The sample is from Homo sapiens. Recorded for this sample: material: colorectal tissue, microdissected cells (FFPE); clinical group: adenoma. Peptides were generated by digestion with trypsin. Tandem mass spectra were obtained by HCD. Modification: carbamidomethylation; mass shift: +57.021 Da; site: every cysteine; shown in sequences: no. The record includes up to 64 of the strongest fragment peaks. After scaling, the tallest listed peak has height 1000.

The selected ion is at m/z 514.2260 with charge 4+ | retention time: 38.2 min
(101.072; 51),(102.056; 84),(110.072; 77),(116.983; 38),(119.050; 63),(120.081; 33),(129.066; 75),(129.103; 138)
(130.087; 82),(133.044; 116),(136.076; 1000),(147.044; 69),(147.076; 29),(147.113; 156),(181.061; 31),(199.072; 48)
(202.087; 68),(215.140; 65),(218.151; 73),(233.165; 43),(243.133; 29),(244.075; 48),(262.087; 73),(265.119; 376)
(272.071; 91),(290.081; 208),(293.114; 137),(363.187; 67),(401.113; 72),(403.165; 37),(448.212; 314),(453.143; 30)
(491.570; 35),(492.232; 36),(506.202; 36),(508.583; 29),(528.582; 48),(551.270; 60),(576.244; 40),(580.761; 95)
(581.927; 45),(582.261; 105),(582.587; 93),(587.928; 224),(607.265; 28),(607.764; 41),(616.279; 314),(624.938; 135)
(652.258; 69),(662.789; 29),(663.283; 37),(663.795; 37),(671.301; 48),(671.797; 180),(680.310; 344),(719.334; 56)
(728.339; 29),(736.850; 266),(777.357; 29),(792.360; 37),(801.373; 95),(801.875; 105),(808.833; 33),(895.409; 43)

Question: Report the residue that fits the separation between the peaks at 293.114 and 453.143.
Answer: The step is 160.029; cysteine (C) with carbamidomethylation has residue mass 160.031 and matches it.

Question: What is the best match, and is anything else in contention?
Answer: YECEIQASRQHCESEK - 0.99

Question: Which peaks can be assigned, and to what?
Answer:
  101.07 imm Q
  102.06 imm E
  110.07 imm H
  129.10 y1-H2O+
  130.09 y1-NH3+
  133.04 imm C(cam)
  136.08 imm Y
  147.11 y1+
  215.14 EI-CO internal
  243.13 EI internal
  262.09 EC-CO internal
  265.12 a2+
  272.07 EC-H2O internal
  290.08 EC internal
  293.11 b2+
  363.19 y3+
  403.17 CEI internal
  453.14 b3+
  491.57 y12+++
  492.23 y4+
  580.76 y9++
  582.26 RQHC internal
  587.93 y14+++
  607.76 y10-NH3++
  616.28 y10++
  652.26 y5+
  671.30 y11-H2O++
  671.80 y11-NH3++
  680.31 y11++
  728.34 y12-NH3++
  736.85 y12++
  792.36 y13-H2O++
  801.37 y13++
  801.88 y13++ isotope

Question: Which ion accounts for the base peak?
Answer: The peak at m/z 136.076 is assigned to imm Y, which represents the immonium ion of tyrosine.

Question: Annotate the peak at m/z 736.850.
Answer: The peak at m/z 736.850 is assigned to y12++, which represents the last 12 residues (IQASRQHCESEK), charge 2+.